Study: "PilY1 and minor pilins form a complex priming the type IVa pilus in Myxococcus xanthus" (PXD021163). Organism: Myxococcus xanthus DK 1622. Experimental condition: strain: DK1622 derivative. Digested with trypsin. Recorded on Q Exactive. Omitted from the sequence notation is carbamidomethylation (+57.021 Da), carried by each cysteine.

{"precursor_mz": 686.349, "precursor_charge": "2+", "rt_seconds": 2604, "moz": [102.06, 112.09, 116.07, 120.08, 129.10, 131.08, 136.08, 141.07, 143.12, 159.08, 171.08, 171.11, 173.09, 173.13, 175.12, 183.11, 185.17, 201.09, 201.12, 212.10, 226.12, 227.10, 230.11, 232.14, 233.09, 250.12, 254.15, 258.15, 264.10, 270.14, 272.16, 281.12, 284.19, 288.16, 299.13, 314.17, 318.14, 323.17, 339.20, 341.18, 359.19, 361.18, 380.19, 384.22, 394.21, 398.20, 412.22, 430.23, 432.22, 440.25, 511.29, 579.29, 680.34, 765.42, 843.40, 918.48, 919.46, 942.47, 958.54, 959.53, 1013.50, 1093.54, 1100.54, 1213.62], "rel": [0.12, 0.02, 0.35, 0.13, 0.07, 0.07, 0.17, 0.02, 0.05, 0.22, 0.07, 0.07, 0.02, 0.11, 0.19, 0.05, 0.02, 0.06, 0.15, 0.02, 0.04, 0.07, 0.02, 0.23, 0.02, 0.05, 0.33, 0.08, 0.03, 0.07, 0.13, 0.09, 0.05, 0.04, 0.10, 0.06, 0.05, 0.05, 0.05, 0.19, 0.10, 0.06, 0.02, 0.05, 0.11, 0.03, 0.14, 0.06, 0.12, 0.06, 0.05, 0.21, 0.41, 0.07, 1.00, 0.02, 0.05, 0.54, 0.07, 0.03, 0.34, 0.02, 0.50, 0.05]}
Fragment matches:
| m/z | ion |
|---|---|
| 175.12 | y1 +R |
| 232.14 | y2 +G |
| 361.18 | y3 +E |
| 432.22 | y4 +A |
| 579.29 | y5 +F |
| 680.34 | y6 +T |
| 843.40 | y7 +Y |
| 942.47 | y8 +V |
| 1013.50 | y9 +A |
| 1100.54 | y10 +S |
| 1213.62 | y11 +L |
| 159.08 | b2 +AS |
| 272.16 | b3 +L |
| 359.19 | b4 +S |
| 430.23 | b5 +A |
| 141.07 | b2-H2O |
| 254.15 | b3-H2O |
| 341.18 | b4-H2O |
| 412.22 | b5-H2O |
| 511.29 | b6-H2O |
| 131.08 | a2 |
| 143.12 | internal-AV-CO |
| 171.11 | internal-AV |
| 173.09 | internal-AE-CO |
| 173.13 | internal-SL-CO |
| 183.11 | internal-SL-H2O |
| 201.09 | internal-AE |
| 201.12 | internal-SL |
| 258.15 | internal-SAV |
| 270.14 | internal-SLS-H2O |
| 288.16 | internal-SLS |
| 102.06 | Imm-E |
| 112.09 | Imm-R-NH3 |
| 120.08 | Imm-F |
| 136.08 | Imm-Y |
Rank 1: ASLSAVYTFAEGR (prob. 99%)
PTMs: none | Molecular formula: C61H94N16O20 | Species: Myxococcus xanthus | Neutral mass: 1370.683 Da | Residues whose order the peaks leave open: A1-S2